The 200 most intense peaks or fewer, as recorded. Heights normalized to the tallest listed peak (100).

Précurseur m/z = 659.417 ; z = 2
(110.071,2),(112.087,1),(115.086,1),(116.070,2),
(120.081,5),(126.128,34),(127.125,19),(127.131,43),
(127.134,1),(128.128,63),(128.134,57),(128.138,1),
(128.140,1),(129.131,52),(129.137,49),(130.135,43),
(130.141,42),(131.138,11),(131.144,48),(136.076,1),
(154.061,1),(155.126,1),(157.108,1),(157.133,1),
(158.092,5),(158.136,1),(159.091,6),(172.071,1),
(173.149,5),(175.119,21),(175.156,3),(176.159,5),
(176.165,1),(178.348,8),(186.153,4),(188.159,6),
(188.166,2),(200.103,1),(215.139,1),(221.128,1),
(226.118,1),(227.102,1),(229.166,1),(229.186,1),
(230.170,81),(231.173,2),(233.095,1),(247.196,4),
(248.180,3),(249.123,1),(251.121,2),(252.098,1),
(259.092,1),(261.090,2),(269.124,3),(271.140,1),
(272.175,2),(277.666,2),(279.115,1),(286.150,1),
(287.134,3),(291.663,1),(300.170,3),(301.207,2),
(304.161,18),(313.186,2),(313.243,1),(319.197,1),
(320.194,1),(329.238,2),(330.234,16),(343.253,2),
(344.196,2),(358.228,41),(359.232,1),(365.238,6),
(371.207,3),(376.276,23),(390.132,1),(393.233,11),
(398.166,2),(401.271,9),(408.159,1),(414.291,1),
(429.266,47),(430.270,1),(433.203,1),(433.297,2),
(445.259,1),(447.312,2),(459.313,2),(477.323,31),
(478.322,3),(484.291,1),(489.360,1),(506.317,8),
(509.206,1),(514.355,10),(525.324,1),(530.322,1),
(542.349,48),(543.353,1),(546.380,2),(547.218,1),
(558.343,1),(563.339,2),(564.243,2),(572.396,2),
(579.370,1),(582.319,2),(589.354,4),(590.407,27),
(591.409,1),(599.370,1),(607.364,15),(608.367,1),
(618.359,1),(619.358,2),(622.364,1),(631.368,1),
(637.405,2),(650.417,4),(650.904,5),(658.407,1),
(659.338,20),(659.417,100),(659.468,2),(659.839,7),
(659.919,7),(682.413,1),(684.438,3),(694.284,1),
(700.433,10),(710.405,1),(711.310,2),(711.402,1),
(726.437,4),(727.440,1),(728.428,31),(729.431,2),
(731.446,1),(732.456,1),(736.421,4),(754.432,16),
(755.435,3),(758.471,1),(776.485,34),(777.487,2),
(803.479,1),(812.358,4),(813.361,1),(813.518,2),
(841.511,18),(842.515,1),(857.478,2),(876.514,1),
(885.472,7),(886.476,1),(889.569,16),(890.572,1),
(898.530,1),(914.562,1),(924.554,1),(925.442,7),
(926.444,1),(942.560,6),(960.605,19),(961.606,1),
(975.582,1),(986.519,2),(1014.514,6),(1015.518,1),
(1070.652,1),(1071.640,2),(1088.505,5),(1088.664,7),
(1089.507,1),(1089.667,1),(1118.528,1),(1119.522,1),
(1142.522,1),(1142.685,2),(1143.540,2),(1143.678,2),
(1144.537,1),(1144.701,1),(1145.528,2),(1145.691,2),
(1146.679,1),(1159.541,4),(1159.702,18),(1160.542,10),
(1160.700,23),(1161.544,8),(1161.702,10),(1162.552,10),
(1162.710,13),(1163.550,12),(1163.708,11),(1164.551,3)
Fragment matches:
y1 376.276
y2 477.323
y3 590.407
y4 776.485
y5 889.569
y6 960.605
b1 358.228
b2 429.266
b3 542.349
b4 728.428
b5 841.511
b6 942.560
y2-18 459.313
y3-18 572.396
y4-18 758.471
b3-17 525.324
b4-17 711.402
b6-18 924.554
a1 330.234
a2 401.271
a3 514.355
a4 700.433
a5 813.518
a6 914.562
parent-18(2+) 650.417
parent-17(2+) 650.904
parent(2+) 659.417
int. LT 215.139
int. LW-28 272.175
int. LW 300.170
int. ALW 371.207
int. ALWL 484.291
imm W 159.091
cleaved tag 230.170
tag reporter 126.128
tag reporter 127.125
tag reporter 127.131
tag reporter 127.134
tag reporter 128.128
tag reporter 128.134
tag reporter 128.138
tag reporter 128.140
tag reporter 129.131
tag reporter 129.137
tag reporter 130.135
tag reporter 130.141
tag reporter 131.138
tag reporter 131.144
cleaved tag iso1 231.173
b1 iso1 359.232
b2 iso1 430.270
y2 iso1 478.322
b3 iso1 543.353
y3 iso1 591.409
parent(2+) iso1 659.919
b4 iso1 729.431
y4 iso1 777.487
b5 iso1 842.515
y5 iso1 890.572
y6 iso1 961.606
Leading candidate: [TMT6plex]-QALWLTK[TMT6plex] - confident, 99%
Modified residues: a TMT 6/10/11-plex tag on the N-terminus and a TMT 6/10/11-plex tag on K7
Elemental formula: C57[13C]8H106N12[15N]2O14
Theoretical neutral mass: 1316.8222 Da
Matched intensity: 69%
Measured neutral mass: 1316.819 Da
Probably mixed in: [TMT6plex]-YLTFMEER [z=2] - y1 175.119, y2 304.161, y3 433.203, b2 506.317, y4 564.243, b3 607.364, y5 711.310, b4 754.432, y6 812.358, b5 885.472, y7 925.442, b6 1014.514

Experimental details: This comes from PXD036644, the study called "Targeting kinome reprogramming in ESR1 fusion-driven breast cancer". The study covers Homo sapiens and Mus musculus. Recorded for this sample: material: patient-derived xenograft tumor; clinical group: ER-positive breast cancer; fraction: 04. The proteins were cleaved with trypsin. The instrument was LTQ Orbitrap, and the fragmentation method was HCD.